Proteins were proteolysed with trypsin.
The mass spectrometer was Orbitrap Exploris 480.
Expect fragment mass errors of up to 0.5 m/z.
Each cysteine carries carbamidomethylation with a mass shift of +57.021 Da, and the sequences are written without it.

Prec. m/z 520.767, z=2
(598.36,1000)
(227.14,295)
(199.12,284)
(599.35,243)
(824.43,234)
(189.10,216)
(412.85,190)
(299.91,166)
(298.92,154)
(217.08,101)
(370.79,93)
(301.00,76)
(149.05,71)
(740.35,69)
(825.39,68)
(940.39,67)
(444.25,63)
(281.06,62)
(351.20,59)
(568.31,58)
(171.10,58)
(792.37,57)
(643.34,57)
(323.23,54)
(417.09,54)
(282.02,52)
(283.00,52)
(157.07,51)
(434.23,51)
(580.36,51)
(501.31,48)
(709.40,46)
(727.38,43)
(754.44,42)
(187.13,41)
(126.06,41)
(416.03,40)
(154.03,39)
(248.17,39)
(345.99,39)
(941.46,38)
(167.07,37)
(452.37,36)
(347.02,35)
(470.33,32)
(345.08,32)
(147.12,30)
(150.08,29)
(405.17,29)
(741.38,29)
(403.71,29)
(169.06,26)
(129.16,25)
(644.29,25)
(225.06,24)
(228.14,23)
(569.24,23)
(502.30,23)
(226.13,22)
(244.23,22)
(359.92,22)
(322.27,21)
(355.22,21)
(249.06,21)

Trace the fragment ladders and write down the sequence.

For the precursor at m/z 520.767 in charge state 2+, the neutral mass is 1039.519 Da.

Starting from water plus a proton (19.018), the y series reads from the C-terminus:
y1 147.12: +128.10 = K/Q
y2 248.17: +101.05 = T
y4 444.25: +196.08 = possibly P + V (order not shown)
y5 501.31: +57.06 = G
y6 598.36: +97.05 = P
y7 727.38: +129.02 = E
y8 824.43: +97.05 = P
Step from the last y ion to MH+: 216.10 = possibly D + T, or E + S (order not shown)

The steps fix [216.10 Da]PEPG[196.08 Da]T(K/Q), where a mass stands for residues that they leave open.

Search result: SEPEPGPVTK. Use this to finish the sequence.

- SE: calculated 216.075, observed 216.10
- PV: calculated 196.121, observed 196.08
Whole peptide: calculated 1039.519 Da, measured 1039.519.

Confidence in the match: 99%
Interpreted peaks: 598.36 = y6 | 199.12 = b2-H2O | 599.35 = y6 isotope | 824.43 = y8 | 189.10 = a2 | 412.85 = y8++ | 299.91 = y6++ | 217.08 = b2 | 825.39 = y8 isotope | 444.25 = y4 | 580.36 = y6-H2O | 501.31 = y5 | 709.40 = y7-H2O | 727.38 = y7 | 248.17 = y2 | 147.12 = y1 | 129.16 = y1-H2O